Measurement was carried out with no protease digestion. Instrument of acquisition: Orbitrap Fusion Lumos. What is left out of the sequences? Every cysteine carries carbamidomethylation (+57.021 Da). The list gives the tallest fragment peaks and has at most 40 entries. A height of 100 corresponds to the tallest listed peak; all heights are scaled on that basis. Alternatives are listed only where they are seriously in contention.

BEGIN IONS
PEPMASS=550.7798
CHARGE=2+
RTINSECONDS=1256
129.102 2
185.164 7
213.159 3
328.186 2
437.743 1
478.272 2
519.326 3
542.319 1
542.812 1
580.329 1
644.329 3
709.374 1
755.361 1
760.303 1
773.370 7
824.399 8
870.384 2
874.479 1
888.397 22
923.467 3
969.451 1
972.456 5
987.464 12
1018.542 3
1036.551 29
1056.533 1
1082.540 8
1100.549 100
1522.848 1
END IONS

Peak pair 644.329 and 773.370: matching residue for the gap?
A difference of 129.041 is observed; it matches glutamate (E), residue mass 129.043.

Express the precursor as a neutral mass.
It comes to 1099.545 Da, via (m/z − 1.00728) × 2.

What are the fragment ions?
644.33 [y5+], 773.37 [y6+ +E], 888.40 [y7+ +D], 987.46 [y8+ +V], 213.16 [b2+ +IV], 328.19 [b3+ +D], 129.10 [y1-H2O+], 580.33 [y5-CH4SO+], 709.37 [y6-CH4SO+], 755.36 [y6-H2O+], 824.40 [y7-CH4SO+], 870.38 [y7-H2O+], 923.47 [y8-CH4SO+], 969.45 [y8-H2O+], 185.16 [a2+], 1100.55 [precursor+]

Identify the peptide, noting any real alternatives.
{"IVDEGHRM[Oxidation]K": "99%"}